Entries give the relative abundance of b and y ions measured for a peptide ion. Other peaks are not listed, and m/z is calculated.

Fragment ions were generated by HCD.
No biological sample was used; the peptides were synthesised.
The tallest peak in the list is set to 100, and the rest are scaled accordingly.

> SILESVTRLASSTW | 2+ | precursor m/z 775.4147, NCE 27
201.12 45 b2
205.10 59 y1
306.14 73 y2
314.21 27 b3
393.18 12 y3
443.25 14 b4
443.75 10 b8++
480.21 22 y4
500.30 7 b9++
530.28 7 b5
535.81 15 b10++
551.25 8 y5
579.33 5 b11++
618.81 1 y11++
629.35 2 b6
673.37 1 b13++
675.36 5 y12++
730.40 4 b7
820.43 17 y7
886.50 29 b8
921.48 40 y8
999.58 32 b9
1020.55 18 y9
1070.62 100 b10
1107.58 44 y10
1157.65 41 b11
1236.62 29 y11
1244.68 31 b12
1345.73 30 b13
1349.71 19 y12

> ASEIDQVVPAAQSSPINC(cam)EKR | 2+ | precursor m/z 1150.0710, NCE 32
159.08 1 b2
175.12 7 y1
288.12 7 b3
303.21 3 y2
401.20 5 b4
516.23 5 b5
592.29 3 y4
644.29 10 b6
706.33 4 y5
729.36 13 y13++
743.36 19 b7
778.90 4 y14++
828.43 1 y15++
842.43 7 b8
892.46 3 y16++
916.47 9 y7
949.97 1 y17++
1003.50 5 y8
1010.52 2 b10
1090.53 9 y9
1218.59 6 y10
1289.63 7 y11
1360.66 5 y12
1457.72 100 y13
1556.78 21 y14
1655.85 5 y15
1898.94 1 y17

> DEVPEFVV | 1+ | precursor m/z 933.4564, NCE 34
118.09 2 y1
217.15 8 y2
245.08 100 b2
344.15 37 b3
364.22 21 y3
441.20 6 b4
493.27 4 y4
570.24 12 b5
590.32 92 y5
717.31 30 b6
816.38 4 b7

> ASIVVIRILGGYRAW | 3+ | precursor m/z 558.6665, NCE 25
159.08 4 b2
205.10 16 y1
272.16 8 b3
370.24 6 b7++
371.23 8 b4
470.30 2 b5
546.31 6 y9++
602.85 26 y10++
652.39 82 y11++
701.92 100 y12++
709.34 16 y6
758.46 20 y13++
801.98 6 y14++
822.43 3 y7
852.57 5 b8

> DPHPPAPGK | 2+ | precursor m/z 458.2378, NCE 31
147.11 18 y1
204.13 6 y2
213.09 4 b2
283.67 14 y6++
301.19 17 y3
350.15 15 b3
352.20 45 y7++
400.72 27 y8++
469.28 13 y5
566.33 100 y6
615.29 8 b6

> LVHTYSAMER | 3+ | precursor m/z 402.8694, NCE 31
175.12 39 y1
175.61 1 b3++
213.16 2 b2
218.10 5 y3++
253.62 2 y4++
304.16 44 y2
350.22 22 b3
351.18 1 b6++
435.20 100 y3
451.27 14 b4
497.72 9 y8++
506.24 54 y4
593.27 39 y5
614.33 5 b5
701.36 8 b6
756.33 10 y6
772.40 2 b7
857.38 19 y7